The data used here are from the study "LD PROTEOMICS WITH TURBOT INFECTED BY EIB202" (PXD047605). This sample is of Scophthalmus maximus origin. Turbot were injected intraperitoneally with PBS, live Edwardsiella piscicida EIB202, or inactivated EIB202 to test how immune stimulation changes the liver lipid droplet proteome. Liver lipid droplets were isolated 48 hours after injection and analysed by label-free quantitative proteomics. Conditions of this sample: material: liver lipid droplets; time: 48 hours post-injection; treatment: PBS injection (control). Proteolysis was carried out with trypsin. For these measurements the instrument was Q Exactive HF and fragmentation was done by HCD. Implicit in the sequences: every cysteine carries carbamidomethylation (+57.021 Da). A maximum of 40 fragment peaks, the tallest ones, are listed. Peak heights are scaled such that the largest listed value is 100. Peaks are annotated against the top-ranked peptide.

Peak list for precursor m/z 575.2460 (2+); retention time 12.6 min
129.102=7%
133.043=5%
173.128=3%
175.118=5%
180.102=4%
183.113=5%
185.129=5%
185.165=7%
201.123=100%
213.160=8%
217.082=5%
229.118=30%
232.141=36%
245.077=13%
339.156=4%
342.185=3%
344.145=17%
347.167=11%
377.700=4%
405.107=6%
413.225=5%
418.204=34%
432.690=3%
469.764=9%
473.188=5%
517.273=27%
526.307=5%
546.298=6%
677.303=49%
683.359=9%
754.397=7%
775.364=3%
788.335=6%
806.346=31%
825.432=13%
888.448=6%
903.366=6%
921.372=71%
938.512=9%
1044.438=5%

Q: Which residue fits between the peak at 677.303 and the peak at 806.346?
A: Observed 129.043, residue mass 129.043, matched to glutamate (E).

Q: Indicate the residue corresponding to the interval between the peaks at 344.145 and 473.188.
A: The gap is 129.043, which matches glutamate (E), residue mass 129.043.

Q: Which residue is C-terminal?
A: That is arginine (R).

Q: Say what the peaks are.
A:
175.118 y1+ +R
232.141 y2+ +G
347.167 y3+ +N(+0.98)
418.204 y4+ +A
517.273 y5+ +V
677.303 y6+ +C
339.156 y6++
806.346 y7+ +E
921.372 y8+ +D
229.118 b2+ +DL
344.145 b3+ +D
473.188 b4+ +E
788.335 y7-H2O+
903.366 y8-H2O+
201.123 a2+
217.082 internal DE-CO
245.077 internal DE
405.107 internal DEC
133.043 Imm-C(cam)

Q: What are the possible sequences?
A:
  DLDECVAN(+0.98)GR, probability 99%

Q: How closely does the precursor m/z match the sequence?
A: The theoretical value, m/z 575.2457, yields a relative error of +0.6 ppm.

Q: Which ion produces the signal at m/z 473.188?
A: It is b4+ at m/z 473.188: the first 4 residues (DLDE), charge 1+.

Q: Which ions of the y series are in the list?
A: y1, y2, y3, y4, y5, y6, y7 and y8.

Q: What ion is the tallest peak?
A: m/z 201.123 corresponds to a2+, i.e. the first 2 residues (DL), charge 1+, minus CO.